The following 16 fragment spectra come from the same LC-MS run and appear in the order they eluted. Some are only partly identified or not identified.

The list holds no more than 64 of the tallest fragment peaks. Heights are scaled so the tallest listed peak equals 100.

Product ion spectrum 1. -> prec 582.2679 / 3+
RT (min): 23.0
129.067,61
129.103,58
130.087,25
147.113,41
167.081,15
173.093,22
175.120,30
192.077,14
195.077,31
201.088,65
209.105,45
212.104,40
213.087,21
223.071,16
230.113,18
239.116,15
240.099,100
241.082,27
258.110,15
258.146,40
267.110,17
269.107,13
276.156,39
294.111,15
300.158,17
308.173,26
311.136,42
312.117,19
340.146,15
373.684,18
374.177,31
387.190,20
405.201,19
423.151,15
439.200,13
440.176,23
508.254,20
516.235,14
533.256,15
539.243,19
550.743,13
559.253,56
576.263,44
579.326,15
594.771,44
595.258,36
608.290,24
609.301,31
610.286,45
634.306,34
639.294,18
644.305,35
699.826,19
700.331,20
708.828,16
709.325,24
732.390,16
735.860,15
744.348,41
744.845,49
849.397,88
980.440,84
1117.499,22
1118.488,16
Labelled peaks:
129.10	y1-H2O
130.09	y1-NH3
147.11	y1
173.09	AE-CO internal
201.09	AE internal
209.11	AH internal
230.11	a2
240.10	b2-H2O
241.08	b2-NH3
258.11	b2
258.15	y2-H2O
269.11	HM internal
276.16	y2
300.16	AEV internal
308.17	VAH internal
311.14	b3-H2O
312.12	b3-NH3
340.15	AHM internal
374.18	b7-H2O++
387.19	y3-H2O
405.20	y3
440.18	b4-H2O
516.24	y4-NH3
533.26	y4
539.24	b5-H2O
550.74	y9-NH3++
559.25	y9++
576.26	p-H2O+++
594.77	y10++
610.29	b6-H2O
634.31	y5
644.31	y11++
699.83	y12-H2O++
700.33	y12-H2O++ 13C
708.83	y12++
709.33	y12++ 13C
744.35	y13++
744.85	y13++ 13C
849.40	y7
980.44	y8
1117.50	y9
Hits:
1) Q(+0.98)QAEVAHMSQTQEEK	50%
2) QQ(+0.98)AEVAHMSQTQEEK	50%
Too few site-determining ions to place the modification firmly.

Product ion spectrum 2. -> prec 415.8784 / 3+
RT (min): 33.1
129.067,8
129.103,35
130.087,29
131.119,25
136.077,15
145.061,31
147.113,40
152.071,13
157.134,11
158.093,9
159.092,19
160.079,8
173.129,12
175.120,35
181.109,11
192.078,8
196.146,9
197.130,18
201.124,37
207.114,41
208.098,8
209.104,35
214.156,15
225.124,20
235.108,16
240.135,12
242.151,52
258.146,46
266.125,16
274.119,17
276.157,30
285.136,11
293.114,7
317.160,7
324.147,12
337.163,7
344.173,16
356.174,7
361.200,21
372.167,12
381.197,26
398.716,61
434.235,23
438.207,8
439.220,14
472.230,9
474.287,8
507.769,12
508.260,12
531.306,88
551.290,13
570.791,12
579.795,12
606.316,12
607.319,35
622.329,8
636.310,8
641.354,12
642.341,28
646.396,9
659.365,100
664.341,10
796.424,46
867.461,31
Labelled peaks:
145.06	b2
158.09	y1-NH3
159.09	imm. W
175.12	y1
181.11	AH-CO internal
207.11	SF-CO internal
209.10	AH internal
235.11	SF internal
266.13	HQ internal
337.16	AHQ internal
344.17	y2-NH3
356.17	FAH internal
361.20	y2
398.72	y6++
434.24	y7++
474.29	y3
507.77	y8++
531.31	y4
551.29	y9++
570.79	y10-H2O++
579.80	y10++
642.34	y5-NH3
659.37	y5
796.42	y6
867.46	y7
Hits:
1) SGSFAHQGLWR	99%
Share of listed intensity explained: 51%
Bond coverage: 10 of 10

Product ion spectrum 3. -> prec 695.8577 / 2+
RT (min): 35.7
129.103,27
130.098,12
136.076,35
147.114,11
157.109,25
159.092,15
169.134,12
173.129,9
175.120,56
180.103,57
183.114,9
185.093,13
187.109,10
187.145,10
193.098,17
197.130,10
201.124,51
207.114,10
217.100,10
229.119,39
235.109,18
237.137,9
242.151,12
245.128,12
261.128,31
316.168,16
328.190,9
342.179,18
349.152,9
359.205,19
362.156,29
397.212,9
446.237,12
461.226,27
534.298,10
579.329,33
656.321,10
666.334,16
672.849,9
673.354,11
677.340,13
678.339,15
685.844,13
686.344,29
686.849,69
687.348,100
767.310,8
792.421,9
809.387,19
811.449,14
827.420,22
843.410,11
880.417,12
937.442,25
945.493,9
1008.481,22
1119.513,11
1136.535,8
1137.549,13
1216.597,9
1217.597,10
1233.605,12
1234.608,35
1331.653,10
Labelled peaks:
157.11	y1-H2O
175.12	y1
237.14	b2-NH3
245.13	y2-NH3
342.18	y3-NH3
359.21	y3
446.24	y4
686.85	p-H2O++
687.35	p-NH3++
792.42	b6
843.41	y7
1137.55	y9
1216.60	b10
1217.60	b10 13C
1234.61	y10
Hits:
1) RPFFPFH(+15.99)SPSR	70%
2) something unlisted	30%

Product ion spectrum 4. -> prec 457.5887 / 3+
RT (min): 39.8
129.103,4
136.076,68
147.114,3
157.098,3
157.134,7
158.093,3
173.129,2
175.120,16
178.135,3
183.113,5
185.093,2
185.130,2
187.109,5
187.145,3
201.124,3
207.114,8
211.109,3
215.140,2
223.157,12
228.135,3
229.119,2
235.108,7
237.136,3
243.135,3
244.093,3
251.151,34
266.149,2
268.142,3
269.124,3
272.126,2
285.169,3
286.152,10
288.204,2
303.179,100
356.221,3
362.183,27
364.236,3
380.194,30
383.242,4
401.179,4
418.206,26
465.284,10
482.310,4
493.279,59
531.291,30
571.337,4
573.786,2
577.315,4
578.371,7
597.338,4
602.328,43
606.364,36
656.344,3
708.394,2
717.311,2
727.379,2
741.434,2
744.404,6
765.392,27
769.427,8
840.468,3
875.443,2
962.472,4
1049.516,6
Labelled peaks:
136.08	imm. Y
157.13	AI-CO internal
158.09	y1-NH3
175.12	y1
185.13	AI internal
201.12	IN(+0.98)-CO internal
207.11	YA-CO internal
215.14	LE-CO internal
223.16	a2
229.12	IN(+0.98) internal
235.11	YA internal
243.14	LE internal
244.09	N(+0.98)Q internal
251.15	b2
266.15	y4++
285.17	y2-H2O
286.15	y2-NH3
303.18	y2
356.22	LEI internal
362.18	b3-H2O
380.19	b3
401.18	y3-NH3
418.21	y3
465.28	a4
493.28	b4
531.29	y4
578.37	a5
602.33	y5
606.36	b5
741.43	a6
765.39	y6
769.43	b6
840.47	b7
Hits:
1) HLEIIYAIN(+0.98)QR	99%
Share of listed intensity explained: 85%
Bond coverage: 9 of 10

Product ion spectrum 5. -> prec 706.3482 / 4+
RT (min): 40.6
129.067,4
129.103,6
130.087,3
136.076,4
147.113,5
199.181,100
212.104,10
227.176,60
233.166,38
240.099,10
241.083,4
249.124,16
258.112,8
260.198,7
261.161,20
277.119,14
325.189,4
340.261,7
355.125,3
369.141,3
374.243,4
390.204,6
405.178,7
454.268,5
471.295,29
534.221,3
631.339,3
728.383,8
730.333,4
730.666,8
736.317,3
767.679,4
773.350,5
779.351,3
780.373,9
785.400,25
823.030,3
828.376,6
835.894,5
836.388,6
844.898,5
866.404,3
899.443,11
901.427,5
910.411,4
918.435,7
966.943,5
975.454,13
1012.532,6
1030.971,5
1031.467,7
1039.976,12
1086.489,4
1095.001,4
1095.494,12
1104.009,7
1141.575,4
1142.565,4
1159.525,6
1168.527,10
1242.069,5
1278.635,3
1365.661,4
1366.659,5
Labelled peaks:
129.10	y1-H2O
130.09	y1-NH3
147.11	y1
199.18	a2
212.10	PN internal
227.18	b2
233.17	IF-CO internal
240.10	EQ-H2O internal
249.12	FE-CO internal
258.11	EQ internal
260.20	y2
261.16	IF internal
277.12	FE internal
325.19	PNL internal
340.26	b3
374.24	y3
390.20	IFE internal
405.18	FEQ internal
454.27	y4-NH3
471.30	y4
534.22	FEQE internal
728.38	y6
779.35	y20+++
780.37	y14++
785.40	y7
828.38	y21+++
835.89	y15-H2O++
836.39	y15-NH3++
844.90	y15++
899.44	y8
918.44	y16++
966.94	y17-NH3++
975.45	y17++
1012.53	y9
1030.97	y18-H2O++
1031.47	y18-NH3++
1039.98	y18++
1095.00	y19-H2O++
1095.49	y19-NH3++
1104.01	y19++
1141.58	y10
1159.53	y20-H2O++
1168.53	y20++
1242.07	y21++
1278.64	y11
1365.66	y12
1366.66	y12 13C
Hits:
1) IIIFEQENFQ(+0.98)GHSHELNGPC(+57.02)PNLK	95%
Share of listed intensity explained: 89%
Bond coverage: 20 of 23

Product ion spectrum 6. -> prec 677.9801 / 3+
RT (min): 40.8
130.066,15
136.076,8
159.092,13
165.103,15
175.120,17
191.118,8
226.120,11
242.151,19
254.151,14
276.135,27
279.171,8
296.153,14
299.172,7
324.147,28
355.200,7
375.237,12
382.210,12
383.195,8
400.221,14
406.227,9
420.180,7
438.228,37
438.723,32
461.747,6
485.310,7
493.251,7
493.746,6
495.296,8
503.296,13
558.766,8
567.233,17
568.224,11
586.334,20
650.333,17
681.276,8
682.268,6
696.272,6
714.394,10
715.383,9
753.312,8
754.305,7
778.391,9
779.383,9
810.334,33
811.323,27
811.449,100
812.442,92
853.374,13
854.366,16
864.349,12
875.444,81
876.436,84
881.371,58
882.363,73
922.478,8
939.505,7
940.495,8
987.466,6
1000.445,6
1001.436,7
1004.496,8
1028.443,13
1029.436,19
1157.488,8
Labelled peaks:
159.09	imm. W
175.12	y1
276.14	GAF internal
296.15	a2
324.15	b2
375.24	y3
406.23	y7-CH4SO++
420.18	b3-H2O
438.23	y7++
493.75	y8-H2O++
503.30	y4
567.23	b4
586.33	y5-CH4SO
650.33	y5
714.39	y6-CH4SO
753.31	b5
778.39	y6
810.33	b6
811.45	y7-CH4SO
853.37	a7
864.35	b7-NH3
875.44	y7
881.37	b7
940.50	y8-CH4SO
987.47	y8-NH3
1000.45	a8
1004.50	y8
1028.44	b8
1157.49	b9
Hits:
1) HWNEWGAFQ(+0.98)PQM(+15.99)QSLR	95%
Share of listed intensity explained: 50%
Bond coverage: 12 of 15

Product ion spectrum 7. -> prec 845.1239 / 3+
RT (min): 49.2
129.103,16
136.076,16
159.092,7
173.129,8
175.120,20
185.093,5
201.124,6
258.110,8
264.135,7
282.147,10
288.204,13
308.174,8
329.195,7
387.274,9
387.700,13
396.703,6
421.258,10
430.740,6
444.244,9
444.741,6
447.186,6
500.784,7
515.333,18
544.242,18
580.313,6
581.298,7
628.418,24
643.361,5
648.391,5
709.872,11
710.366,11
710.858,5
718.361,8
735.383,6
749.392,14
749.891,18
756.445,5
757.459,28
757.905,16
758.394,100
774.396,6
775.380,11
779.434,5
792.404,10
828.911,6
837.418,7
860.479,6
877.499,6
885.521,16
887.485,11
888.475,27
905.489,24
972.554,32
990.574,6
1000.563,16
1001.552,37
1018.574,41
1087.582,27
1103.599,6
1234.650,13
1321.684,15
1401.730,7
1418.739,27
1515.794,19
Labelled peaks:
175.12	y1
185.09	PS internal
258.11	b2
264.14	PPS-H2O internal
282.15	PPS internal
288.20	y2
308.17	IHG internal
387.27	y3
387.70	b7-H2O++
396.70	b7++
421.26	IHGL internal
444.24	b8-H2O++
500.78	b9-H2O++
515.33	y4
544.24	PPSFN(+0.98) internal
580.31	b5-H2O
581.30	b5-NH3
628.42	y5
709.87	y12++
718.36	b6-NH3
735.38	b6
749.39	y13-H2O++
749.89	y13-NH3++
757.46	y6
758.39	y13++
774.40	b7-H2O
775.38	b7-NH3
792.40	b7
877.50	a8
885.52	y7
887.49	b8-H2O
905.49	b8
972.55	y8
990.57	a9
1000.56	b9-H2O
1001.55	b9-NH3
1018.57	b9
1087.58	y9
1234.65	y10
1321.68	y11
1418.74	y12
1515.79	y13
Hits:
1) QQ(+0.98)LNIHGLLPPSFN(+0.98)SQEIQVLR	90%
2) QQLN(+0.98)IHGLLPPSFN(+0.98)SQEIQVLR	5%
Too few site-determining ions to place the modification firmly.
Share of listed intensity explained: 78%
Bond coverage: 17 of 21

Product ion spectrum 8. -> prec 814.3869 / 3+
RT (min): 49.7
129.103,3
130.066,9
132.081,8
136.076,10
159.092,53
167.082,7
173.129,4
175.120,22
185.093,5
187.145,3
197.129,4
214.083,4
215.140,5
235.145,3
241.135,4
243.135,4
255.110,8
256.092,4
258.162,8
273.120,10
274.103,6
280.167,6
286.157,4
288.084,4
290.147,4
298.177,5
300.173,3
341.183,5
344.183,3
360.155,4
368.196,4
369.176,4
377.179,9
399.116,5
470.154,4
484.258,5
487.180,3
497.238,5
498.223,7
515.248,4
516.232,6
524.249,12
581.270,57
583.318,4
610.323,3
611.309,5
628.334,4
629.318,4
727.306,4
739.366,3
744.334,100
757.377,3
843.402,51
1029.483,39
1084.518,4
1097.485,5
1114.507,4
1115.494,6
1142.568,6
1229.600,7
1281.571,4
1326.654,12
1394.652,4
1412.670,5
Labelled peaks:
136.08	imm. Y
159.09	imm. W
167.08	PS-H2O internal
175.12	y1
185.09	PS internal
187.15	TI-CO internal
197.13	TI-H2O internal
215.14	TI internal
243.14	IE internal
255.11	b3-H2O
256.09	b3-NH3
258.16	WV-CO internal
273.12	b3
280.17	PSL-H2O internal
286.16	WV internal
288.08	GDD internal
290.15	y2
298.18	PSL internal
300.17	LW internal
344.18	TIE internal
360.16	y3-NH3
368.20	b4-H2O
369.18	b4-NH3
377.18	y3
484.26	PSLW internal
497.24	b5-H2O
498.22	b5-NH3
515.25	b5
524.25	y4
581.27	y5
610.32	b6-H2O
611.31	b6-NH3
628.33	b6
727.31	y6-NH3
739.37	b7-H2O
744.33	y6
757.38	b7
843.40	y7
1029.48	y8
1097.49	b11-H2O
1115.49	b11
1142.57	y9
1229.60	y10
1281.57	b13-H2O
1326.65	y11
1394.65	b14-H2O
1412.67	b14
Hits:
1) GNTIEIQ(+0.98)GDDAPSLWVYGFSDR	90%
2) GN(+0.98)TIEIQGDDAPSLWVYGFSDR	5%
Too few site-determining ions to place the modification firmly.
Share of listed intensity explained: 87%
Bond coverage: 15 of 21

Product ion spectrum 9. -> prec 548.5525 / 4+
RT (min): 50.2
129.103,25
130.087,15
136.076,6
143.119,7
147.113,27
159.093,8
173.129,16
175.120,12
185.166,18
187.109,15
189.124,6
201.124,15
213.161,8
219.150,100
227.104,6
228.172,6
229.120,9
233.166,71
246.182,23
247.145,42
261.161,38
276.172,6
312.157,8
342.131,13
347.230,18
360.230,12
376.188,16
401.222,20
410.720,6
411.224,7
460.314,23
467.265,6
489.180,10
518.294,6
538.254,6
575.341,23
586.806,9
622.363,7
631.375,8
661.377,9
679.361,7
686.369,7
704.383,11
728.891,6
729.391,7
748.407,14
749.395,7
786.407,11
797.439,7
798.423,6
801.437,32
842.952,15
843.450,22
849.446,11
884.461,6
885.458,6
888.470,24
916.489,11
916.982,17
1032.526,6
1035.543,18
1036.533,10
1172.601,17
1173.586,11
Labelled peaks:
129.10	y1-H2O
130.09	y1-NH3
147.11	y1
173.13	TV-CO internal
185.17	VI-CO internal
201.12	TV internal
213.16	VI internal
219.15	a2
227.10	PE internal
228.17	y2-H2O
229.12	LD internal
233.17	IF-CO internal
246.18	y2
247.15	b2
261.16	IF internal
342.13	PED internal
347.23	y3
360.23	b3
376.19	FLD internal
401.22	y7++
460.31	y4
575.34	y5
586.81	y10++
679.36	y11++
686.37	y6-H2O
704.38	y6
728.89	y12++
729.39	y12++ 13C
786.41	y13++
801.44	y7
842.95	y14++
843.45	y14++ 13C
888.47	y8
916.49	y15++
1035.54	y9
1172.60	y10
Hits:
1) FVIFLDVK(+57.02)HFSPEDLTVK	85%
2) something unlisted	15%
Share of listed intensity explained: 76%
Bond coverage: 16 of 17

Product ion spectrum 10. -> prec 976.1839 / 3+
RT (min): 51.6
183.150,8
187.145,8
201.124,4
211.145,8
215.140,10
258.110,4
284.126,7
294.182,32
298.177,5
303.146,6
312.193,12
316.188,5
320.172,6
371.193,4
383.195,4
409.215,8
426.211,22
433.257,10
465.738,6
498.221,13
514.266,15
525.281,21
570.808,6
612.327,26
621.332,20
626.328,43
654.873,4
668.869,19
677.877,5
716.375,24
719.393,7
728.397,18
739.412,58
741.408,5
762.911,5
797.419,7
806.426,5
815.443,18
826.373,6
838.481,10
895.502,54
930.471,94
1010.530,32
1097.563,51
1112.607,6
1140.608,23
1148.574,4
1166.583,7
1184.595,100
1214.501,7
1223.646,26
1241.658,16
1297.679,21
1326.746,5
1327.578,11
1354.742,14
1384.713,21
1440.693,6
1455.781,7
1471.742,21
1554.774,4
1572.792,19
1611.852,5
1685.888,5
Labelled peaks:
183.15	IP-CO internal
187.15	LT-CO internal
201.12	SL internal
211.15	IP internal
215.14	LT internal
284.13	PAD internal
294.18	PLT-H2O internal
298.18	TIT-H2O internal
303.15	b2-NH3
312.19	PLT internal
316.19	TIT internal
320.17	b2
383.20	PADV internal
426.21	y4
433.26	b3
465.74	b8++
498.22	PADVD internal
514.27	b9++
525.28	y5
570.81	b10++
612.33	b11-H2O++
621.33	b11++
626.33	y6
668.87	b12-H2O++
677.88	b12++
716.38	b6
719.39	b13-H2O++
728.40	b13++
739.41	y7
762.91	b14-H2O++
806.43	b15-H2O++
815.44	b7
838.48	y8
895.50	y9
930.47	b8
1010.53	y10
1097.56	y11
1112.61	a10
1140.61	b10
1166.58	y12-H2O
1184.60	y12
1223.65	b11-H2O
1241.66	b11
1297.68	y13
1326.75	a12
1354.74	b12
1384.71	y14
1455.78	b13
1471.74	y15
1554.77	y16-H2O
1572.79	y16
1611.85	b15-H2O
1685.89	y17
Hits:
1) YRIPADVDPLTITSSLSSDGVLTVN(-17.03)GPR	70%
2) something unlisted	30%

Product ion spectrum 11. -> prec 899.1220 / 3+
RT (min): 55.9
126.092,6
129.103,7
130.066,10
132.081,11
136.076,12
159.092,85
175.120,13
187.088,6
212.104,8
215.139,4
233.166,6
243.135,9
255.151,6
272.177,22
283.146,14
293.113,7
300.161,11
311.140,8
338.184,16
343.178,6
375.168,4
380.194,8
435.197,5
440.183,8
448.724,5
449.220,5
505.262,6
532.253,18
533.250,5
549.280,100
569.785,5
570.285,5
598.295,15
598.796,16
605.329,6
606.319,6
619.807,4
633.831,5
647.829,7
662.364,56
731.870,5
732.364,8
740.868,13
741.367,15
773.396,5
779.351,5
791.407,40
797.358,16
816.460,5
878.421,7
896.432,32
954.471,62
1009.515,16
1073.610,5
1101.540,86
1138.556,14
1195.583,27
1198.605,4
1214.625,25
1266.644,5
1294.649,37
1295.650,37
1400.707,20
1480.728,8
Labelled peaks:
136.08	imm. Y
159.09	imm. W
175.12	y1
212.10	PN internal
215.14	a2
243.14	b2
283.15	FY-CO internal
293.11	YE internal
311.14	FY internal
338.18	y2
343.18	GVW internal
375.17	PNY internal
380.19	b3
435.20	y3-NH3
440.18	FYE internal
449.22	b7++
532.25	y4-NH3
549.28	y4
570.29	b9++
598.80	b10++
662.36	y5
732.36	b12-H2O++
741.37	b12++
773.40	y6-H2O
791.41	y6
954.47	y7
1101.54	y8
1214.63	y9
1295.65	b11
1400.71	y10
Hits:
1) EIHSC(+57.02)K(+43.01)VLEGVWIFYELPNYR	80%
2) something unlisted	20%

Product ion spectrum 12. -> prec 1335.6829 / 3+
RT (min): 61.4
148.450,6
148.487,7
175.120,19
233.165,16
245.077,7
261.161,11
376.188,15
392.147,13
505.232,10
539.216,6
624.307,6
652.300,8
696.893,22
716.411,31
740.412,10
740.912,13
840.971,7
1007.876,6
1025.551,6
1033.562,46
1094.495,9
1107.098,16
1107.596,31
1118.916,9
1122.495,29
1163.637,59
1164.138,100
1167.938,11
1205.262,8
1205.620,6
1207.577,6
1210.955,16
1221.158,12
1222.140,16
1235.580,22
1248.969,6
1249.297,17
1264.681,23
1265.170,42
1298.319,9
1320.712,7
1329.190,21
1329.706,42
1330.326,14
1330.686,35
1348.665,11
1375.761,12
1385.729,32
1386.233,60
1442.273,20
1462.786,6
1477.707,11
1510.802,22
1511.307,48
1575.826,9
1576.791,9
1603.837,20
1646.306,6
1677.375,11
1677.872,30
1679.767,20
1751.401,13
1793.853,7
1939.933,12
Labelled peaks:
175.12	y1
233.17	a2
245.08	DQ(+0.98) internal
261.16	b2
376.19	b3
392.15	FDQ(+0.98) internal
505.23	b4
539.22	FDQ(+0.98)F internal
624.31	a5
652.30	b5
696.89	y11++
716.41	y6
740.41	y12++
740.91	y12++ 13C
1033.56	y18++
1094.50	a9
1107.10	y19++
1107.60	y19++ 13C
1122.50	b9
1163.64	y20++
1164.14	y20++ 13C
1207.58	a10
1221.16	y21++
1235.58	b10
1248.97	y32+++
1249.30	y32+++ 13C
1329.19	y23++
1348.67	b11
1375.76	y11-NH3
1385.73	y24++
1386.23	y24++ 13C
1442.27	y25++
1462.79	y12-NH3
1477.71	b12
1510.80	y26++
1511.31	y26++ 13C
1603.84	y28++
1677.38	y29++
1677.87	y29++ 13C
1679.77	b14
1939.93	b16
Hits:
1) LFDQ(+0.98)FFGEHLLESDLFPTSTSLSPFYLRPPSFLR	98%
Share of listed intensity explained: 74%
Bond coverage: 18 of 33

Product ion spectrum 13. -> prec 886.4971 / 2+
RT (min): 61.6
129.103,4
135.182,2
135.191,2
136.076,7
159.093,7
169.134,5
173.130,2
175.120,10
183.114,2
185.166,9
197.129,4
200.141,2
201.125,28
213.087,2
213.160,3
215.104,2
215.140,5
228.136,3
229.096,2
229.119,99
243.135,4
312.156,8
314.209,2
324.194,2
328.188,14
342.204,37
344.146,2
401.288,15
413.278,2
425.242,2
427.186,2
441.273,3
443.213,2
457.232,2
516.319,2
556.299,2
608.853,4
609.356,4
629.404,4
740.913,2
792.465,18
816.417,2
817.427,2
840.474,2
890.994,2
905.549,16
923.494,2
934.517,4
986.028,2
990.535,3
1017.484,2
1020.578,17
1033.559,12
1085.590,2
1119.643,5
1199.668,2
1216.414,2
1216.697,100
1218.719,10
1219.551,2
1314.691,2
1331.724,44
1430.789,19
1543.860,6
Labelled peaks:
136.08	imm. Y
169.13	PV-CO internal
175.12	y1
185.17	IV-CO internal
197.13	PV internal
201.13	a2
213.09	DP internal
213.16	IV internal
215.10	VD internal
215.14	EI-CO internal
229.12	b2
243.14	EI internal
312.16	VDP internal
314.21	a3
324.19	b3-H2O
328.19	IVD internal
342.20	b3
401.29	y3
413.28	a4
425.24	IVDP internal
427.19	DPVD internal
441.27	b4
457.23	EIVD internal
516.32	y4
556.30	b5
608.85	y10++
609.36	y10++ 13C
629.40	y5
792.47	y6
905.55	y7
1020.58	y8
1119.64	y9
1199.67	y10-NH3
1216.70	y10
1314.69	y11-NH3
1331.72	y11
1430.79	y12
Hits:
1) VEIVDPVDIYLN(+0.98)LLR	99%
Share of listed intensity explained: 85%
Bond coverage: 12 of 14

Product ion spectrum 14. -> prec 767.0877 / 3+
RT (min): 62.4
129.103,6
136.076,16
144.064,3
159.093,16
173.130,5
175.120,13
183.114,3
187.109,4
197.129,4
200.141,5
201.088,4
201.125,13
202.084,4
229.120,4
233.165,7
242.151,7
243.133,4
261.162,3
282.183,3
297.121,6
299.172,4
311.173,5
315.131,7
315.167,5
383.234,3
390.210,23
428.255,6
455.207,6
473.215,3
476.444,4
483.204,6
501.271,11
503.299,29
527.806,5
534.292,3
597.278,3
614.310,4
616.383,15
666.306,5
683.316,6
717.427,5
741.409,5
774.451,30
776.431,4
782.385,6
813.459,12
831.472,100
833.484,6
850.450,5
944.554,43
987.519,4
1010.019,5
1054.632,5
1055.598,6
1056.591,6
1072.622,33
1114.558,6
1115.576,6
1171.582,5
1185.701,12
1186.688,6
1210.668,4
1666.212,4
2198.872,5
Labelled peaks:
159.09	imm. W
173.13	LS-CO internal
175.12	y1
183.11	LS-H2O internal
187.11	SV internal
201.09	b2
201.13	LS internal
202.08	SN internal
242.15	IQ internal
297.12	b3-H2O
299.17	QLG internal
315.13	b3
315.17	SNI internal
390.21	y4
428.26	SNII internal
483.20	b4-H2O
503.30	y5
527.81	y11-H2O++
616.38	y6
683.32	b6-H2O
717.43	y7
774.45	y8
782.39	b7-H2O
813.46	y9-H2O
831.47	y9
944.55	y10
1055.60	y11-NH3
1072.62	y11
1114.56	b10
1185.70	y12
Hits:
1) Q(+0.98)ANWLSVSNIIQLGGTIIGSAR	98%
Share of listed intensity explained: 71%
Bond coverage: 12 of 21

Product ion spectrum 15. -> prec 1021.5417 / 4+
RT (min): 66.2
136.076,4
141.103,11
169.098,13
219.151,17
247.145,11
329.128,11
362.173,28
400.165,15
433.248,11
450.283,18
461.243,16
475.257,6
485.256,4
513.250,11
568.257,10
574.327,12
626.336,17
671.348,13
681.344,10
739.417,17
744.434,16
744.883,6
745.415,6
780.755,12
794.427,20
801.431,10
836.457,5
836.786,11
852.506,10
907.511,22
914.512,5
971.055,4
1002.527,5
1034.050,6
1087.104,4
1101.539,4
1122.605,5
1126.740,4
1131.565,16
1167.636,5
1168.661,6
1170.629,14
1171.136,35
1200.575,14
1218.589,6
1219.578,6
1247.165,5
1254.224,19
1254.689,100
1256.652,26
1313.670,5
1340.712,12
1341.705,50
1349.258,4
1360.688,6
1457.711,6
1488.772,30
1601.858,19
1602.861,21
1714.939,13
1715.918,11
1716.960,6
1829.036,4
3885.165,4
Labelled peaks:
141.10	PA-CO internal
169.10	PA internal
219.15	a2
247.15	b2
329.13	PAC(+57.02) internal
362.17	b3
400.17	APAC(+57.02) internal
433.25	y3-NH3
450.28	y3
461.24	b4
513.25	PAC(+57.02)AL internal
568.26	PAPAC(+57.02)A internal
574.33	b5
626.34	PAC(+57.02)ALL internal
671.35	y11++
744.43	b7
744.88	y12++
780.76	y20+++
801.43	y13++
836.79	y22+++
914.51	y15++
971.06	y16++
1002.53	b9
1131.57	b10
1170.63	y20++
1171.14	y20++ 13C
1200.58	b11-H2O
1218.59	b11
1254.69	y22++
1313.67	b12-H2O
1341.71	y11
1457.71	b14-H2O
1488.77	y12
1601.86	y13
1602.86	y13 13C
1714.94	y14
Hits:
1) FVDVLGLEEESLGSVPAPAC(+57.02)ALLLLFPLTAQHEN(+0.98)FRK picked at isotope +1	85%
2) something unlisted	15%
Share of listed intensity explained: 71%
Bond coverage: 17 of 36

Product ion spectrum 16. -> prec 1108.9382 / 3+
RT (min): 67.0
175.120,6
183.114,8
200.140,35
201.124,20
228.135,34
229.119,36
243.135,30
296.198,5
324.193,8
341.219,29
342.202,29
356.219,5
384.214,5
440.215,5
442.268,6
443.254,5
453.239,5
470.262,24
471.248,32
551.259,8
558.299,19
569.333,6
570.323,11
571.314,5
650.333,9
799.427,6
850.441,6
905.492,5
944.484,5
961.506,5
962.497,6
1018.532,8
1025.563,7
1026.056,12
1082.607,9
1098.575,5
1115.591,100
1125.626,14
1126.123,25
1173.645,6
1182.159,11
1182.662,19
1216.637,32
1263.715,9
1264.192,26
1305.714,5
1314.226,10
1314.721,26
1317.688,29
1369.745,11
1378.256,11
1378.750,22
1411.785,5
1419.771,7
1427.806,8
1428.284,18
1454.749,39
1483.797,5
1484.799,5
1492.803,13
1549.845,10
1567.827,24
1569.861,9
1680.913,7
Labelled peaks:
175.12	y1
183.11	IS-H2O internal
200.14	a2
201.12	IS internal
228.14	b2
229.12	EV internal
243.14	LE internal
324.19	b3-NH3
341.22	b3
342.20	LEV internal
356.22	LLE internal
442.27	a4
453.24	b4-NH3
470.26	b4
551.26	y5
558.30	y11++
569.33	b5
650.33	y6
850.44	y8
905.49	y17++
944.48	b8-NH3
961.51	b8
1018.53	y10
1026.06	y19++
1082.61	y20++
1098.58	y11-NH3
1115.59	y11
1126.12	y21++
1173.65	y22-H2O++
1182.66	y22++
1216.64	y12
1264.19	y23++
1305.71	y24-H2O++
1314.72	y24++
1317.69	y13
1369.75	y25-H2O++
1378.75	y25++
1419.77	y26-NH3++
1428.28	y26++
1454.75	y14
1483.80	y27-H2O++
1492.80	y27++
1549.85	y15-H2O
1567.83	y15
1680.91	y16
Hits:
1) NLLEVQTYISILQQ(+0.98)IIHTTPPASIVTSGMR	55%
2) NLLEVQTYISILQ(+0.98)QIIHTTPPASIVTSGMR	30%
3) NLLEVQ(+0.98)TYISILQQIIHTTPPASIVTSGMR	10%
Too few site-determining ions to place the modification firmly.

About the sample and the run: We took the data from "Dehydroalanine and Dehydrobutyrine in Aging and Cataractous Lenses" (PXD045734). In terms of species, the sample is from Homo sapiens. The sample: material: lens fiber cells; extract: urea-insoluble fraction; lens region: inner nucleus. Peptides were generated by digestion with trypsin. The spectra come from Q Exactive, and fragmentation was by HCD.